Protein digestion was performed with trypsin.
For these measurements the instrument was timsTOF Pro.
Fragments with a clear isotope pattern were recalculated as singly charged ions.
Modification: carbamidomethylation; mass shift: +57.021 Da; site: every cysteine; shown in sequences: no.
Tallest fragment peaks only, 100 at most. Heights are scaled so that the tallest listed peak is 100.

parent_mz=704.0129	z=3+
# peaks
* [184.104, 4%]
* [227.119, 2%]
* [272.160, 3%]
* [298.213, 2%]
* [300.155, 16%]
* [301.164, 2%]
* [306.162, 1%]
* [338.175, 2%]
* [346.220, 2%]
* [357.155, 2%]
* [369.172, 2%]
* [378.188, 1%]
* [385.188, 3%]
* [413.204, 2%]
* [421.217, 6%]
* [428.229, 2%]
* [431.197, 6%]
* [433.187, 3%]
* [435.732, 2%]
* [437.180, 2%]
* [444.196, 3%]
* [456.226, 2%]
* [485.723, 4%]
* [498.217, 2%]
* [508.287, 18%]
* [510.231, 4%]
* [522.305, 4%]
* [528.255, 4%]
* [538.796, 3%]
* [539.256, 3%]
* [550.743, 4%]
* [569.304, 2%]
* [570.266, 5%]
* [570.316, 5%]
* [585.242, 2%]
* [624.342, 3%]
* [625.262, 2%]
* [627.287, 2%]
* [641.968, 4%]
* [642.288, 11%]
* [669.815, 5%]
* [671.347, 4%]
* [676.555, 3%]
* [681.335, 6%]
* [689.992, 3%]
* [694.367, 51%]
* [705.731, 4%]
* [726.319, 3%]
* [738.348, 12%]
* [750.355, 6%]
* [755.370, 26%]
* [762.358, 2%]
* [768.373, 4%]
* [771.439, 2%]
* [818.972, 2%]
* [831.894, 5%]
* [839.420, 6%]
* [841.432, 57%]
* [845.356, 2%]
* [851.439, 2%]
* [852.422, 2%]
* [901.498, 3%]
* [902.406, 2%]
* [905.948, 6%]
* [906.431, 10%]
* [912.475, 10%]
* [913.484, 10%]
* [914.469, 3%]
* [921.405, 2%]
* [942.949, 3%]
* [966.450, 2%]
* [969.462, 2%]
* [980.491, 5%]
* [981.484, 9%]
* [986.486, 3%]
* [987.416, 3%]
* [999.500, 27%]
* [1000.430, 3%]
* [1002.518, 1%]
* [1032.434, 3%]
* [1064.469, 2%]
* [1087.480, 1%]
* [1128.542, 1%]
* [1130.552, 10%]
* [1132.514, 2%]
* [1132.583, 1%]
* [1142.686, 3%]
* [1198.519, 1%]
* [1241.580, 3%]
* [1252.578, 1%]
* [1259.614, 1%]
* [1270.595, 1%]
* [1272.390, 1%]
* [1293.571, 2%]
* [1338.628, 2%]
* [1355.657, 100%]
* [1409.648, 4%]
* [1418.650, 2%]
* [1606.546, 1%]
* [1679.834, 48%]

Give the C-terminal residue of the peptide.
That is arginine (R).

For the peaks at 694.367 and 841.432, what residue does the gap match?
Gap: 147.065 | Match: phenylalanine (F) | Residue mass: 147.068

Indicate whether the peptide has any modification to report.
No modifications to list.

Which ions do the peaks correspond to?
  508.287 y4
  694.367 y5
  841.432 y6
  421.217 y6^2+
  912.475 y7
  999.500 y8
  1130.552 y9
  1355.657 y11
  1679.834 y14
  905.948 y15^2+
  300.155 b3
  431.197 b4
  528.255 b5
  642.288 b6
  755.370 b7
  852.422 b8
  980.491 b9
  981.484 y8-18
  1241.580 y10-17
  1338.628 y11-17
  669.815 y11-17^2+
  831.894 y14-17^2+
  510.231 b5-18
  625.262 b6-17
  738.348 b7-17
  1252.578 b12-17
  272.160 a3
  456.226 IMPN internal
  681.335 PNIPQM internal
  913.484 y7 13C

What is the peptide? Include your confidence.
  GEIMPNIPQMSAFWYAVR | secure